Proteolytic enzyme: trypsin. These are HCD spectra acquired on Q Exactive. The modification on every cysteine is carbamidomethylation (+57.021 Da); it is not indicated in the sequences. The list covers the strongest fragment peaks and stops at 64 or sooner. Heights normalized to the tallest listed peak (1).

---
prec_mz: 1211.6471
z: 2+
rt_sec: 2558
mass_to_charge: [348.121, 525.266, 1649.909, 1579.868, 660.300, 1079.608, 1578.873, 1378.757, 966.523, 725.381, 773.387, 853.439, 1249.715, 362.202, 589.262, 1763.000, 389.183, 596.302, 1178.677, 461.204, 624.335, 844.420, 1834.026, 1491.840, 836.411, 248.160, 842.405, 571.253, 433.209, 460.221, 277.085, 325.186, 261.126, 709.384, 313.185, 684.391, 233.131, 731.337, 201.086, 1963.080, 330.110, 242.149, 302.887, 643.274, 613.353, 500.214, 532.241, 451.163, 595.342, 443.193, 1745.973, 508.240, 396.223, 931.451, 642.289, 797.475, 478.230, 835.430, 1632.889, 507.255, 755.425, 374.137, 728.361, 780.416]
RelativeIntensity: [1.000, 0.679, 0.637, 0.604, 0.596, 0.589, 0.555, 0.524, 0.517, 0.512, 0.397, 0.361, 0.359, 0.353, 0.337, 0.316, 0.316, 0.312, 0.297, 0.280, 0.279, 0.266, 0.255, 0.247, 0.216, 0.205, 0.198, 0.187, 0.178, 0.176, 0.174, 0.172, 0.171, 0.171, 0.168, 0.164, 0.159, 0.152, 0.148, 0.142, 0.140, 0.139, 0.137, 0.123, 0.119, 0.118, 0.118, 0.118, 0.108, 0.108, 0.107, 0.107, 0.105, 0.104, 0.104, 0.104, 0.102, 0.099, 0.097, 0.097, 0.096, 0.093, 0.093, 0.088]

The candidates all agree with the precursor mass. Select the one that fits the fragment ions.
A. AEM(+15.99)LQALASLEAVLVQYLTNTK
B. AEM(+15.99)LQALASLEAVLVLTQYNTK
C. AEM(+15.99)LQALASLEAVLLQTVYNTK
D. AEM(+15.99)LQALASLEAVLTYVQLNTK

C
A count of matched b and y ions gives 20 for A, 21 for B, 24 for C and 20 for D.

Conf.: secure, 99%
Fragment matches:
  201.086 b2+
  233.131 int M(+15.99)L-CO
  242.149 int LQ
  248.160 y2+
  261.126 int M(+15.99)L
  277.085 int EM(+15.99)
  313.185 int LQA
  330.110 b3-H2O+
  348.121 b3+
  362.202 y3+
  389.183 int M(+15.99)LQ
  433.209 a4+
  443.193 b4-H2O+
  460.221 int M(+15.99)LQA
  461.204 b4+
  478.230 int TVYN
  507.255 y4-H2O+
  508.240 y4-NH3+
  525.266 y4+
  571.253 b5-H2O+
  589.262 b5+
  596.302 b6-CH4SO+
  624.335 y5+
  642.289 b6-H2O+
  643.274 b6-NH3+
  660.300 b6+
  709.384 b7-CH4SO+
  725.381 y6+
  773.387 b7+
  835.430 y7-H2O+
  836.411 y7-NH3+
  844.420 b8+
  853.439 y7+
  931.451 b9+
  966.523 y8+
  1079.608 y9+
  1178.677 y10+
  1249.715 y11+
  1378.757 y12+
  1491.840 y13+
  1578.873 y14+
  1579.868 y14+ M+1
  1632.889 y15-NH3+
  1649.909 y15+
  1745.973 y16-NH3+
  1763.000 y16+
  1834.026 y17+